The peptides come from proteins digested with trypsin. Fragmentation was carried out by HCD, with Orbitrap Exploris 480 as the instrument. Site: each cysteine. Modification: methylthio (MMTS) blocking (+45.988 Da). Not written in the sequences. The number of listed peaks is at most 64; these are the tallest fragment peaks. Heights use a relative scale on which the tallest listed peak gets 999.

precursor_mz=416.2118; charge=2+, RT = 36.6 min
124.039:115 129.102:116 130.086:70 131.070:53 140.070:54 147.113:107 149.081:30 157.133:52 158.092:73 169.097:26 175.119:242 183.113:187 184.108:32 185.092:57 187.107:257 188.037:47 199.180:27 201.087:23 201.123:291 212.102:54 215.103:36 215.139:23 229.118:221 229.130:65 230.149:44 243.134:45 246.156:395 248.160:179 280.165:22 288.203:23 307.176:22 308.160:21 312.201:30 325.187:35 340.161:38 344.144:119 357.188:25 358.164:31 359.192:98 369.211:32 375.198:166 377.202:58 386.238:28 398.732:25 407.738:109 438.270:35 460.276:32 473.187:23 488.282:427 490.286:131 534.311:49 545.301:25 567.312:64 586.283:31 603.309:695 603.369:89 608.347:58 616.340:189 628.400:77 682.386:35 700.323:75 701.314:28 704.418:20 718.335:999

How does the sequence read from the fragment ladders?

Neutral precursor mass: 830.409 Da, from m/z 416.2118 at charge 2+.

y series | from C-terminus | start H2O + H+ (19.018):
y1 175.119: +156.101 = R
y2 246.156: +71.037 = A
y3 375.198: +129.042 = E
y4 488.282: +113.084 = L/I
y5 603.309: +115.027 = D
y6 718.335: +115.026 = D
How far from the last y ion to MH+? 113.08 = L/I

Reading from the N-terminal end, the b series starts at a proton (1.007):
b2 229.118: +228.111 = a gap, perhaps D + L/I, or E + V, or M + P
b3 344.144: +115.026 = D

Peptide: LDDLEAR | calculated mass: 830.413 Da. The mass differences alone cannot distinguish L from I.

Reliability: 99%
Matched peaks: 718.335 -> y6, 603.309 -> y5, 488.282 -> y4, 246.156 -> y2, 201.123 -> a2, 175.119 -> y1, 229.118 -> b2, 375.198 -> y3, 344.144 -> b3, 700.323 -> y6-18, 158.092 -> y1-17, 229.130 -> y2-17, 243.134 -> int LE, 701.314 -> y6-17, 357.188 -> y3-18, 473.187 -> int DDLE, 201.087 -> int EA, 215.139 -> int LE-28